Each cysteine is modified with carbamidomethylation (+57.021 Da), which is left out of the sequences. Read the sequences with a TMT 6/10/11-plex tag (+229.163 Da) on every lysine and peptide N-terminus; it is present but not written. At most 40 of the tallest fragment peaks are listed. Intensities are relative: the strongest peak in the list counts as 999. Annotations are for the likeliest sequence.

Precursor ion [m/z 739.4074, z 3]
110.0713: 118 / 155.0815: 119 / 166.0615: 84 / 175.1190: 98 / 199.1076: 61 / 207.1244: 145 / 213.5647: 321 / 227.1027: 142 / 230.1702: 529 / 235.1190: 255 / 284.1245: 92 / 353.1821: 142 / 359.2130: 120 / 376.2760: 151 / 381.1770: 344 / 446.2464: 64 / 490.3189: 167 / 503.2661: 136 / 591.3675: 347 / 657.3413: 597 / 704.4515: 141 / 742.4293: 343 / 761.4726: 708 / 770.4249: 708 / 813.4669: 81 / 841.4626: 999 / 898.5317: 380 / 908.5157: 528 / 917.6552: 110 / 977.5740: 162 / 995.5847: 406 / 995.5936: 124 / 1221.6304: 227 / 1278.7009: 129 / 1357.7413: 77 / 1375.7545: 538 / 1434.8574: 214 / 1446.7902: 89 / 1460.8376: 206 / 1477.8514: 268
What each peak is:
110.07,imm(H)
155.08,internal GP
199.11,internal PE-CO
207.12,internal PH-CO
227.10,internal PE
230.17,intact tag
235.12,internal PH
284.12,internal GPE
359.21,b1
376.28,y1
381.18,internal PGPE
446.25,b2
490.32,y2
503.27,b3
591.37,y3
657.34,b5
704.45,y4
742.43,a6
761.47,y5
770.42,b6
813.47,a7
841.46,b7
898.53,y6
977.57,y7-H2O
995.58,y7
1221.63,b11
1278.70,y10
1357.74,y11-H2O
1375.75,y11
1446.79,y12
Candidate peptides:
- ESGPGIAPGPEPHGLTNK | almost certain
Chemical formula: C92[13C]8H160N24[15N]2O30 | Matched intensity: 80% | Bond coverage: 14 of 17 | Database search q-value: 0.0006 | Taxon: Homo sapiens | Neutral mass: 2215.200 Da | Order taken from the database: P4-G5, G9-E11

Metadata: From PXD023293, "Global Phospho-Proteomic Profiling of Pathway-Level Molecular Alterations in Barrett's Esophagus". Taxon: Homo sapiens. Experimental condition: material: esophageal biopsy; multiplexed: Barrett's esophagus, paired adjacent normal and non-Barrett's control biopsies. The peptides result from digestion with trypsin. The mass spectrometer used for acquisition was Q Exactive HF-X. Fragment m/z values are singly charged equivalents where a charge could be assigned, and as recorded otherwise.